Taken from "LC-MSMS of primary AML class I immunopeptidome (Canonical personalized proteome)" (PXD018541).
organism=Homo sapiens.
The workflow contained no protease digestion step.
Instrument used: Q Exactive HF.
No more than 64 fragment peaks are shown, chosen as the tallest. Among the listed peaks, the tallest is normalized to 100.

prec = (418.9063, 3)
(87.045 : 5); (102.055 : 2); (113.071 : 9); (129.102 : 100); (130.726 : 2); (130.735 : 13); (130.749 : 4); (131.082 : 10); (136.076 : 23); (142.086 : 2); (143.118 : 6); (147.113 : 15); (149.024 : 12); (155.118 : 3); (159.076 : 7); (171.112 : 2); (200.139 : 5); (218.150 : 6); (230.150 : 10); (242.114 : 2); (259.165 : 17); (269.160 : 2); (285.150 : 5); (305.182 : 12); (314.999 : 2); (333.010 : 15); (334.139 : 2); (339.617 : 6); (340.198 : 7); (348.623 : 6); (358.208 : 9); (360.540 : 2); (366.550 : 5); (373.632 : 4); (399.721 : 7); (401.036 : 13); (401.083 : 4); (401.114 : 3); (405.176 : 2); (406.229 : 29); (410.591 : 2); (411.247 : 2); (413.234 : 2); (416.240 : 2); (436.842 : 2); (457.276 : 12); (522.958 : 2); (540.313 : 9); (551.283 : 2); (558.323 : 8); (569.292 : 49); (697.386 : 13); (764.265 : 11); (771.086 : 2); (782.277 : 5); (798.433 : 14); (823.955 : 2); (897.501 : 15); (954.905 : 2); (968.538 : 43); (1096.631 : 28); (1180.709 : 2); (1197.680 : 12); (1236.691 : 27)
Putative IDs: {"GTKAVTKYTSAK": "almost certain"}
Modifications: none
Mass error: -0.7 ppm
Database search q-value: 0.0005
Neutral mass: 1253.697 Da
Order taken from the database: none
Peaks accounted for: 129.10 is y1-H2O | 131.08 is a2 | 136.08 is immonium Y | 143.12 is int(AV-CO) | 147.11 is y1 | 159.08 is b2 | 171.11 is int(AV) | 200.14 is y2-H2O | 218.15 is y2 | 230.15 is int(TK) | 269.16 is b3-H2O | 285.15 is y5++ | 305.18 is y3 | 340.20 is b4-H2O | 358.21 is b4 | 399.72 is y7++ | 406.23 is y4 | 413.23 is prec-NH3+++ | 416.24 is b8-H2O++ | 457.28 is b5 | 540.31 is b6-H2O | 551.28 is y5-H2O | 558.32 is b6 | 569.29 is y5 | 697.39 is y6 | 798.43 is y7 | 897.50 is y8 | 968.54 is y9 | 1096.63 is y10 | 1197.68 is y11